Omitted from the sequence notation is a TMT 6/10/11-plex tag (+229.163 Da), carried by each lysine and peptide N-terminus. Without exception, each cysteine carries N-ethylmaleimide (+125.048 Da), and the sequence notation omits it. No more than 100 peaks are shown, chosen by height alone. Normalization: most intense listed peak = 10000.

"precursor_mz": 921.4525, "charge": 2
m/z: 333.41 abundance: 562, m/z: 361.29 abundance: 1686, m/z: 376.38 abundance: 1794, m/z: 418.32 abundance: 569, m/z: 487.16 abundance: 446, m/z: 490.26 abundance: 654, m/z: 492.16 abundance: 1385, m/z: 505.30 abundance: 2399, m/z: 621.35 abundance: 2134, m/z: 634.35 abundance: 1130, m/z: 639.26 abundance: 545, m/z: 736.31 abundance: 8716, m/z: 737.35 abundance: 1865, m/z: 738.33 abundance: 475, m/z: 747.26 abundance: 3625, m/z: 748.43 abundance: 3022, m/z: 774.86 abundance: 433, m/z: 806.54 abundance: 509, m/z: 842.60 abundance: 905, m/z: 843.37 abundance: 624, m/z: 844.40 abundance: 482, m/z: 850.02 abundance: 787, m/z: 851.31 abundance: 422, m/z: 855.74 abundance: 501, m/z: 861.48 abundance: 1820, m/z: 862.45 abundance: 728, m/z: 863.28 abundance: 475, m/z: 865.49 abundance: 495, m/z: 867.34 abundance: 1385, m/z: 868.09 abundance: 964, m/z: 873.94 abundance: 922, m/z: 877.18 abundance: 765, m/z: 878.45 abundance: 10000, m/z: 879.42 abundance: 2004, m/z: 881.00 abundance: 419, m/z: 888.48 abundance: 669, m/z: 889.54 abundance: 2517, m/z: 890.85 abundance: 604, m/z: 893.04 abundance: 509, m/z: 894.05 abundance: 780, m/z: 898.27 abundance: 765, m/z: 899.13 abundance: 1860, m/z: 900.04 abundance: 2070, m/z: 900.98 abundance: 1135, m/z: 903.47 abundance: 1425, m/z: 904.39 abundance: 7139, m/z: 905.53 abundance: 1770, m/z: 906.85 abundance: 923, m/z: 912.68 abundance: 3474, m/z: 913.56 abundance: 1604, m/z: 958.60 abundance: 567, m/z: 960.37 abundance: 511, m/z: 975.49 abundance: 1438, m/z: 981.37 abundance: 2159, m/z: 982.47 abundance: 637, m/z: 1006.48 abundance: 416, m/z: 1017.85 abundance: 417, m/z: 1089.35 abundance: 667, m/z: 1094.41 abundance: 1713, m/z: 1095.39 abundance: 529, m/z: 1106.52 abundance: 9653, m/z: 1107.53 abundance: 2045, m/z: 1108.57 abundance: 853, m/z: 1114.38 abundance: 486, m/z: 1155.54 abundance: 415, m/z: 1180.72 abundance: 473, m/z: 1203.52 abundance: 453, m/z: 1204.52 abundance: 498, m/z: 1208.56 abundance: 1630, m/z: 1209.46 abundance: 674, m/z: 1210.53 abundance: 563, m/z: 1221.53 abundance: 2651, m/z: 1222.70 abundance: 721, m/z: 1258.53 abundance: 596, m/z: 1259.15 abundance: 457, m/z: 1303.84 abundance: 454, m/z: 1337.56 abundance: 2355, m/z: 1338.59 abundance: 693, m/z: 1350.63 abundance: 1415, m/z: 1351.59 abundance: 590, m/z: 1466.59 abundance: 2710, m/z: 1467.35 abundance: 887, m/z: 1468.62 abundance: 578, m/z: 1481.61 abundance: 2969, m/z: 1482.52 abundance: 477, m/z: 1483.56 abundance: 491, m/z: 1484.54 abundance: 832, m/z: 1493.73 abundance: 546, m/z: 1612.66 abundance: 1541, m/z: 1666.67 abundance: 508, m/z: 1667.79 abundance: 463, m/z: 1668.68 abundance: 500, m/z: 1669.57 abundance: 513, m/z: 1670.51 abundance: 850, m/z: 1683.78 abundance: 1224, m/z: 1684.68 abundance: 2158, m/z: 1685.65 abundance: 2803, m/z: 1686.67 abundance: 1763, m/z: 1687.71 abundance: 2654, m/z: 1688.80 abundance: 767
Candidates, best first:
1) MMEDMNLNEEK	high
PTMs: only the fixed ones
Formula: C70[13C]8H130N16[15N]2O26S3
Precursor mass error: +7.0 ppm
Intensity explained: 47%
Backbone bonds with an ion: 10 of 10
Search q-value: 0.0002
Precursor neutral mass: 1840.890 Da
Ion assignments: {"361.29": "b1", "376.38": "y1", "492.16": "b2", "505.30": "y2", "621.35": "b3", "634.35": "y3", "736.31": "b4", "737.35": "b4 M+1", "748.43": "y4", "861.48": "y5", "862.45": "y5 M+1", "867.34": "b5", "912.68": "precursor-H2O^2", "975.49": "y6", "981.37": "b6", "982.47": "b6 M+1", "1094.41": "b7", "1095.39": "b7 M+1", "1106.52": "y7", "1107.53": "y7 M+1", "1203.52": "y8-H2O", "1204.52": "y8-NH3", "1208.56": "b8", "1209.46": "b8 M+1", "1221.53": "y8", "1222.70": "y8 M+1", "1337.56": "b9", "1338.59": "b9 M+1", "1350.63": "y9", "1351.59": "y9 M+1", "1466.59": "b10", "1481.61": "y10", "1482.52": "y10 M+1"}

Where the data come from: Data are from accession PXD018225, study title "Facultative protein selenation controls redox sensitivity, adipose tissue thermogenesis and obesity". Sample origin: Mus musculus. Proteolytic enzyme: trypsin. Spectra were recorded on LTQ Orbitrap Velos using CID fragmentation. Fragments were measured at unit resolution, so match them within 0.5 m/z.